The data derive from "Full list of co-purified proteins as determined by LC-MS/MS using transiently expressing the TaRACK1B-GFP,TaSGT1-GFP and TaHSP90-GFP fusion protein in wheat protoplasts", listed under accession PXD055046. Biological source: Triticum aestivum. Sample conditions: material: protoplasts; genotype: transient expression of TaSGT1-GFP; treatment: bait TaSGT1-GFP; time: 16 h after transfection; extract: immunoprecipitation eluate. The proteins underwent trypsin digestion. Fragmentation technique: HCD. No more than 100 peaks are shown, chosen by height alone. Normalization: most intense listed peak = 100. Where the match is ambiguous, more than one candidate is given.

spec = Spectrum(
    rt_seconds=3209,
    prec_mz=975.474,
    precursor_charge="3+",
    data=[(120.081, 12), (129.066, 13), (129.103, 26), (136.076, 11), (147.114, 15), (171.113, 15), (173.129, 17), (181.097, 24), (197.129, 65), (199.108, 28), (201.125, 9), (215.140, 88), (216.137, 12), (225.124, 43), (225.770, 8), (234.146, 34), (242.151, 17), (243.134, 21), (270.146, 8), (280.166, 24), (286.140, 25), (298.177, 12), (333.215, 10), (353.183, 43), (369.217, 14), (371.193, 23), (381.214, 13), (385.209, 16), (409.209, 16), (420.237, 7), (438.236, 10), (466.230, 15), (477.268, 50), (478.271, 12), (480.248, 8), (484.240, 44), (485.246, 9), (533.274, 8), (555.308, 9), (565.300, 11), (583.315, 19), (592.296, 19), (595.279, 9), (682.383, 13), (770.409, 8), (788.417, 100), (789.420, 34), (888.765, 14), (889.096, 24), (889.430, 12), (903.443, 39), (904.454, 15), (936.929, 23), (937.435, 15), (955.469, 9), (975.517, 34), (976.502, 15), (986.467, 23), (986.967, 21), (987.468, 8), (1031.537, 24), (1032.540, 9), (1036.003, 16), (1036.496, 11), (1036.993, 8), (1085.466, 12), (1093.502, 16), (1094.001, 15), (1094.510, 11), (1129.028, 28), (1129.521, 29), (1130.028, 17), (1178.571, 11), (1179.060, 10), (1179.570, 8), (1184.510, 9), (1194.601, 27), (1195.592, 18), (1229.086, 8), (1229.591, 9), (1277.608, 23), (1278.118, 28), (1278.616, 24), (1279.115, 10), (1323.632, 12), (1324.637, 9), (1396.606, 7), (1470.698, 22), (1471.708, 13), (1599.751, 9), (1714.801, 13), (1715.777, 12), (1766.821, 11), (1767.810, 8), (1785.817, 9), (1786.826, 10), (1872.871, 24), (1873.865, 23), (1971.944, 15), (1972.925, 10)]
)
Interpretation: EIQPTVADVVSADEFEYKDPVDGSVSK (confident, 99%)
Modified residues: none
Molecular formula: C128H198N30O48
Calculated monoisotopic mass: 2923.3975 Da
Matched intensity: 79%
Backbone bonds with an ion: 23 of 26
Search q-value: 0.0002
Stretches of unproven order: E1-I2, P20-V21, G23-S24
Identified fragments: imm(F) = 120.081; y1-H2O = 129.103; imm(Y) = 136.076; y1 = 147.114; VA internal = 171.113; TV-CO internal = 173.129; PT-H2O internal = 181.097; PV internal = 197.129; PT internal = 199.108; TV internal = 201.125; a2 = 215.140; y2-H2O = 216.137; b2-H2O = 225.124; y2 = 234.146; IQ internal = 242.151; b2 = 243.134; PTV-H2O internal = 280.166; VAD internal = 286.140; PTV internal = 298.177; y3 = 333.215; b3-H2O = 353.183; PTVA internal = 369.217; b3 = 371.193; VADV internal = 385.209; y5 = 477.268; y5 iso1 = 478.271; PTVAD internal = 484.240; PTVAD internal iso1 = 485.246; y6 = 592.296; y8-H2O = 770.409; y8 = 788.417; y8 iso1 = 789.420; y9 = 903.443; y9 iso1 = 904.454; y17++ = 936.929; y17++ iso1 = 937.435; y18++ = 986.467; y18++ iso1 = 986.967; y18++ iso2 = 987.468; y10 = 1031.537; y10 iso1 = 1032.540; y19++ = 1036.003; y20++ = 1093.502; y20++ iso1 = 1094.001; y20++ iso2 = 1094.510; y21++ = 1129.028; y21++ iso1 = 1129.521; y21++ iso2 = 1130.028; y22++ = 1178.571; y11 = 1194.601; y23++ = 1229.086; y23++ iso1 = 1229.591; y24++ = 1277.608; y24++ iso1 = 1278.118; y24++ iso2 = 1278.616; y24++ iso3 = 1279.115; y12 = 1323.632; y12 iso1 = 1324.637; y13 = 1470.698; y13 iso1 = 1471.708; y14 = 1599.751; y15 = 1714.801; y16 = 1785.817; y16 iso1 = 1786.826; y17 = 1872.871; y17 iso1 = 1873.865; y18 = 1971.944